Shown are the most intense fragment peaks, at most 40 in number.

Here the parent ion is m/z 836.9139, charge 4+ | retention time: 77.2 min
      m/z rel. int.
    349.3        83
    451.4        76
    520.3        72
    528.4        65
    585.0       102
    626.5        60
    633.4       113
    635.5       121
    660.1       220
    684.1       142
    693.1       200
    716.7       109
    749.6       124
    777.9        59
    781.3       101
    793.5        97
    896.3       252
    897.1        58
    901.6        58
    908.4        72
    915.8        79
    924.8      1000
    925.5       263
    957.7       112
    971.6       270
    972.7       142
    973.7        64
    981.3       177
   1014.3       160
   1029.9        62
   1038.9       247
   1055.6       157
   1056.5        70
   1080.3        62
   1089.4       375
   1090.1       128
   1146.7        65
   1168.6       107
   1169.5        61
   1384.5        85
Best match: [iTRAQ8plex]-TNLC[Carbamidomethyl]DM[Oxidation]ITDLGDDELPHIPSGIINQSR, probability 99%
Mods: an iTRAQ 8-plex tag on the N-terminus, carbamidomethylation on C4 and oxidation on M6 | Elemental formula: C133[13C]7H230N39[15N]O50S2 | Precursor mass error: -2.0 ppm | Backbone bonds with an ion: 14 of 26 | Source protein: Striatin-3 (Strn3, P58405) | Position in protein: 368-394 | Precursor neutral mass: 3343.626 Da
Annotation:
ion	m/z
y17^2	924.8
y20^2	1089.4
y9	971.6
y16^2	896.3
y19^2	1038.9
y12^2	660.1
y19^3 or b9^2	693.1
y18^2	981.3
b15^2	1014.3
b6	1055.6
y9 isotope	972.7
b10^2	749.6
b8^2	635.5
b3	633.4
b14^2	957.7
y13^2	716.7
b7	1168.6
b7^2	585.0
y14^2	781.3
b4	793.5
b2	520.3
b5	908.4
b6 isotope	1056.5
b6^2	528.4
y20-H2O^2	1080.3
b7 isotope	1169.5

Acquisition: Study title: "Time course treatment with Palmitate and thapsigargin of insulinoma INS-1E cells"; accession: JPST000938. Taxon: Rattus rattus. Experimental condition: material: INS-1E insulinoma cells; strain: INS-1E. The peptides come from proteins digested with trypsin. Acquisition details: instrument LTQ Orbitrap Velos, fragmentation CID. Low-resolution MS/MS; allow 0.5 m/z on fragment masses.